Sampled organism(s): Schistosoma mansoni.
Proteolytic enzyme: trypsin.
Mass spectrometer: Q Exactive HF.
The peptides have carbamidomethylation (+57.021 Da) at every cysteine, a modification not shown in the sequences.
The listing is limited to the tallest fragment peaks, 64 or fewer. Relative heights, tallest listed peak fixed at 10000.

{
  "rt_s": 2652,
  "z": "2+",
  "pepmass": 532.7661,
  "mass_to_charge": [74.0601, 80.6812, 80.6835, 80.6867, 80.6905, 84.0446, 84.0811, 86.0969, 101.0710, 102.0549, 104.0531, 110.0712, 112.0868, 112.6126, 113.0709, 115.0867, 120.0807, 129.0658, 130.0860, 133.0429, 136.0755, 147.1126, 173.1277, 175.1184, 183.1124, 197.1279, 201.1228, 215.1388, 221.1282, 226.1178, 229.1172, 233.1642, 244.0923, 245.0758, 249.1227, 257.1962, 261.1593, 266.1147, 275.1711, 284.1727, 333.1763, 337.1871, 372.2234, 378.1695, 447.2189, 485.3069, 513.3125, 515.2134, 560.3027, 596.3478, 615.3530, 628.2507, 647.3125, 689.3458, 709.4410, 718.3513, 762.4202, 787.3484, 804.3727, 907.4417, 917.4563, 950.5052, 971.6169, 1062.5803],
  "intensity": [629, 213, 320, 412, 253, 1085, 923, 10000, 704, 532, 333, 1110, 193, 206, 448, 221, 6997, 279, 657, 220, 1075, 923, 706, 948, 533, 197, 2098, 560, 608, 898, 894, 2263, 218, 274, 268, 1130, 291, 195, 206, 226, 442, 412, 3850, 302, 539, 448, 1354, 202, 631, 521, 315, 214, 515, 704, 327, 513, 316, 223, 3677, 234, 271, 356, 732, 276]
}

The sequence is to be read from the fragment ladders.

Precursor record: m/z 532.7661 | charge 2+ | neutral mass 1063.518 Da.

Stepping through the y ions from the C-terminus, beginning from water plus a proton (19.018):
y1 147.1126: +128.0948 = K
y? 333.1763: +186.0637 = a gap, perhaps W, or A + D, or E + G
y? 447.2189: +114.0426 = N
y? 560.3027: +113.0838 = L/I
y? 689.3458: +129.0431 = E
y? 804.3727: +115.0269 = D
y? 917.4563: +113.0836 = L/I
Going from the last y ion to the whole peptide (MH+): 147.07 = F

So far the sequence reads FLDELN[186.0637 Da]K, with masses in place of the unread parts. L = Leu or Ile.

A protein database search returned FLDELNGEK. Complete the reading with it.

186.0637 = GE (calculated 186.064)
Total: 1063.519 Da calculated, 1063.518 Da from the precursor.

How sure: 0.99
Peak assignments: {"y1": 147.11, "y3": 333.18, "y4": 447.22, "y5": 560.30, "y6": 689.35, "y7": 804.37, "y8": 917.46, "b2": 261.16, "y1-NH3": 130.09, "y7-NH3": 787.35, "a2": 233.16, "internal-LD-CO": 201.12, "internal-LD": 229.12, "internal-DE": 245.08, "Imm-E-H2O": 84.04, "Imm-K-NH3": 84.08, "Imm-L/I": 86.10, "Imm-E": 102.05, "Imm-F": 120.08}